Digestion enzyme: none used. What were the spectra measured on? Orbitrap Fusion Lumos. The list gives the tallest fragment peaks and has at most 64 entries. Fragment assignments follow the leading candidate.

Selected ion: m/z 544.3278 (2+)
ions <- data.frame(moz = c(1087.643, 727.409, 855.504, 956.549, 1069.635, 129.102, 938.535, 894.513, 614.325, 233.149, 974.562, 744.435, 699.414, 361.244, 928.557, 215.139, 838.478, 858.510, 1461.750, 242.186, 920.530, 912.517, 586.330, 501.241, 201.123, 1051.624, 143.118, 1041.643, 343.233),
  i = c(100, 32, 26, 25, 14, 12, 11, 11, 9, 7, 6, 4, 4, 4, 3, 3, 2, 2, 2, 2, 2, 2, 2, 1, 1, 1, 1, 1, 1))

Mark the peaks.
233.149 = y2 +TL, 361.244 = y3 +K, 501.241 = b4, 614.325 = b5 +L, 727.409 = b6 +L, 855.504 = b7 +K, 956.549 = b8 +T, 215.139 = y2-H2O, 343.233 = y3-H2O, 838.478 = b7-NH3, 938.535 = b8-H2O, 586.330 = a5, 699.414 = a6, 928.557 = a8, 1087.643 = prec, 242.186 = int LK

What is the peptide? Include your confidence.
RENTLLKTL 99%

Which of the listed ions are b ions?
b4, b5, b6, b7 and b8.

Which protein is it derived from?
TSC22 domain family protein 3 (TSC22D3, Q99576), residues 92 to 100.

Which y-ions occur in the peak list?
y2 and y3.